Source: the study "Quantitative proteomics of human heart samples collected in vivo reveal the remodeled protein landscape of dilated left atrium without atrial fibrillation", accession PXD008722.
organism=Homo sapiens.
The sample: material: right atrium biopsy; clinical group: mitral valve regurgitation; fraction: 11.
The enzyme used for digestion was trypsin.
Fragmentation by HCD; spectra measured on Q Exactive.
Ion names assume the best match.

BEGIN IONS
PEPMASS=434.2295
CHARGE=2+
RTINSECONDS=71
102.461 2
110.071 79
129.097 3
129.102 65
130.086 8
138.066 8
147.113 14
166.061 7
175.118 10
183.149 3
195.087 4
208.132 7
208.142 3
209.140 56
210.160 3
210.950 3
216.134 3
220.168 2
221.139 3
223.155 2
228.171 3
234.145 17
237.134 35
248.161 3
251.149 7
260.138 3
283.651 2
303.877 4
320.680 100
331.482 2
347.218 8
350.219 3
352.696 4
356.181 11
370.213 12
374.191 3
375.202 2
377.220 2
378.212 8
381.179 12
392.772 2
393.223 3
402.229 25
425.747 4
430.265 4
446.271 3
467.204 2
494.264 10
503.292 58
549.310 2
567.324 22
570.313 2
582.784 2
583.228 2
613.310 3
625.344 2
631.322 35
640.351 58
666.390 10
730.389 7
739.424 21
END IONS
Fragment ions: 110.071 imm H, 129.102 y1-H2O, 130.086 y1-NH3, 147.113 y1, 209.140 a2, 216.134 y2-H2O, 234.145 y2, 237.134 b2, 350.219 VHL internal, 356.181 b3-H2O, 374.191 b3, 381.179 y3, 402.229 precursor-CH4SO^2, 430.265 y4-CH4SO, 494.264 y4, 567.324 y5-CH4SO, 570.313 b5-CH4SO, 613.310 y5-H2O, 631.322 y5, 666.390 y6-CH4SO, 730.389 y6
ID: HVHLM[+15.9949]SK
Est. probability: 0.99
Alternatives: n/a
Theoretical neutral mass: 866.4433 Da
Mass error: +1.4 ppm
Intensity explained: 53%
Taxon: Homo sapiens
Precursor neutral mass: 866.444 Da
Order not fixed by the main ion series: none